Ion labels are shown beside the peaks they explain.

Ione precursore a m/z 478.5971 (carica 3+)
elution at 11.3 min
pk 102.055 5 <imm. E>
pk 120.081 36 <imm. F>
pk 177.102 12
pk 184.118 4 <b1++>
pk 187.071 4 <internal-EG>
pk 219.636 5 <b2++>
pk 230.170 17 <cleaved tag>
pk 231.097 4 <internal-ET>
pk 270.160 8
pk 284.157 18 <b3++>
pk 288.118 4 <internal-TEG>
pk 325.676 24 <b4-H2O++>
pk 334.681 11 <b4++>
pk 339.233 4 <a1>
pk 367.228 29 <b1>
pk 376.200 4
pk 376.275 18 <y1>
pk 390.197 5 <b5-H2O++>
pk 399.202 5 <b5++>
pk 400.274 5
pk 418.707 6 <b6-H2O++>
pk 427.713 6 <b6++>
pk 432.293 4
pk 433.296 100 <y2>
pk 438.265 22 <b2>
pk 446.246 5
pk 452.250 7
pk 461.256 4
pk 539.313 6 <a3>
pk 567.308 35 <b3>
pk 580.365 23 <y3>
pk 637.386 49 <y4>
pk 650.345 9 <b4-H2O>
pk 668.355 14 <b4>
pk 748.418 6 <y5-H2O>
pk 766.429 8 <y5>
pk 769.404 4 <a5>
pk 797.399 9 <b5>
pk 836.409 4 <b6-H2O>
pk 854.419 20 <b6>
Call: [TMT6plex]-HAETEGFGK[TMT6plex] (99%)
Chemical formula: C58[13C]8H102N14[15N]2O19
Theoretical neutral mass: 1432.7716 Da
Precursor error: -1.5 ppm
Share of listed intensity explained: 91%
Observed mass: 1432.769 Da

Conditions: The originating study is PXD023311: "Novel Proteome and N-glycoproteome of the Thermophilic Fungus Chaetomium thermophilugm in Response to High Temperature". Sample species: Thermochaetoides thermophila. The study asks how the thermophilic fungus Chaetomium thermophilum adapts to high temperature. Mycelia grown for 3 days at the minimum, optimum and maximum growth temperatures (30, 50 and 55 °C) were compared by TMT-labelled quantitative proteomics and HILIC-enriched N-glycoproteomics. Sample details: strain: CGMCC 3.17990; material: mycelium; medium: CCM medium; time: 3 days growth; temperature: 30, 50 and 55 °C mixed in one TMT set; fraction: 10. Enzyme used for proteolysis: trypsin. Acquired on Q Exactive Plus with HCD.